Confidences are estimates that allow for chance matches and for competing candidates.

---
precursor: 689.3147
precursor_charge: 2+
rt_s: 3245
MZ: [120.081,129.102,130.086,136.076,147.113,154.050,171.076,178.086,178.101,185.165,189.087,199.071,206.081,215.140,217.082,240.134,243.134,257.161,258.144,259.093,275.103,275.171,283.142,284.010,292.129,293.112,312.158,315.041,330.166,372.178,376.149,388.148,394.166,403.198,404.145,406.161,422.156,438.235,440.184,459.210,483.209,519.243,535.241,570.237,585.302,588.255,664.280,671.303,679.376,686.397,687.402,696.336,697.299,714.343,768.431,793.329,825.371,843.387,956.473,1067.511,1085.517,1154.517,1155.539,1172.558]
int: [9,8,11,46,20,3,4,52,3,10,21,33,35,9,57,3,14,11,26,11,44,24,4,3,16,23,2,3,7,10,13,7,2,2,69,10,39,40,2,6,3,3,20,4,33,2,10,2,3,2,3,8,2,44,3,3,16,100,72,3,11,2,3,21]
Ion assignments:
147.113: y1
275.171: y2
438.235: y3
585.302: y4
714.343: y5
843.387: y6
956.473: y7
1085.517: y8
1172.558: y9
206.081: b1
293.112: b2
422.156: b3
535.241: b4
664.280: b5
793.329: b6
129.102: y1-H2O
130.086: y1-NH3
257.161: y2-H2O
258.144: y2-NH3
696.336: y5-H2O
825.371: y6-H2O
1067.511: y8-H2O
275.103: b2-H2O
404.145: b3-H2O
178.086: a1
189.087: internal SE-CO
199.071: internal SE-H2O
215.140: internal EI-CO
217.082: internal SE
243.134: internal EI
259.093: internal EE
292.129: internal YQ
312.158: internal SEI-H2O
330.166: internal SEI
372.178: internal EIE
388.148: internal EEF-H2O
406.161: internal EEF
440.184: internal EFY
459.210: internal SEIE
519.243: internal IEEF
120.081: immonium F
136.076: immonium Y
ID: (ac)-YSEIEEFYQK
Match confidence: firm
PTMs: acetylation on the N-terminus
Chemical formula: C64H88N12O22
Monoisotopic mass: 1376.6136 Da
Explained intensity: 93%
Source protein: HCLS1-binding protein 3 (HS1BP3, Q53T59)
Taxon: Homo sapiens
Neutral mass: 1376.615 Da

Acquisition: Taxon: Homo sapiens. The enzyme used for digestion was trypsin. Ion dissociation was performed by HCD.